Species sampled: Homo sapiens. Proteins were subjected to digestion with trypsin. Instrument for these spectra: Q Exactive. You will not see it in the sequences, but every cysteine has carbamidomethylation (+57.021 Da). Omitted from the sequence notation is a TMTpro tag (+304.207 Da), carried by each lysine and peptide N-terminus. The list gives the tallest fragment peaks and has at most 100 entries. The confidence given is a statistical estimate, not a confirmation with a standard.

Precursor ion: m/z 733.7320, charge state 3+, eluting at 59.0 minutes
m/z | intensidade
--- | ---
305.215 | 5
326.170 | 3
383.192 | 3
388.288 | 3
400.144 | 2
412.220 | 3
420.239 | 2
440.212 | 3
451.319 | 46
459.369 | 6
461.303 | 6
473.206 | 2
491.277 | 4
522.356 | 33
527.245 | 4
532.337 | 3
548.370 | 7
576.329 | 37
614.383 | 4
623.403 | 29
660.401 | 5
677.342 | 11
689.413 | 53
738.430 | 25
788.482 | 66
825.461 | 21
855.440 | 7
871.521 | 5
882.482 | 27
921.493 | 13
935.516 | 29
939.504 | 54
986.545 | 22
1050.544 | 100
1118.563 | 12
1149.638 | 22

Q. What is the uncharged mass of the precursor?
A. Neutral mass: 2198.174 Da; formula: (m/z − 1.00728) × 3.

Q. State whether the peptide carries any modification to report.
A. The answer is yes: oxidation on M6.

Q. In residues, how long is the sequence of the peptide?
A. Its length is 16 residues.

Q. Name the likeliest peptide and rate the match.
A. GVDIVM[Oxidation]DPLGGSDTAK
How sure: almost certain

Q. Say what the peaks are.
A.
whole tag	305.215
DPL internal	326.170
DPLG internal	383.192
PLGGS internal	412.220
y1	451.319
b2	461.303
M[Oxidation]DPL internal	473.206
y2	522.356
PLGGSD internal	527.245
b3	576.329
y3	623.403
b4	689.413
y4	738.430
b5	788.482
y5	825.461
b6-CH4SO	871.521
y6	882.482
y7-H2O	921.493
b6	935.516
y7	939.504
b7-CH4SO	986.545
b7	1050.544
y9	1149.638

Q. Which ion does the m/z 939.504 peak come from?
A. Assignment for m/z 939.504: y7, i.e. the last 7 residues (GGSDTAK), charge 1+.

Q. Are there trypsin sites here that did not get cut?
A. Zero missed sites.

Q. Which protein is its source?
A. Synaptic vesicle membrane protein VAT-1 homolog (VAT1, Q99536), residues 256 to 271.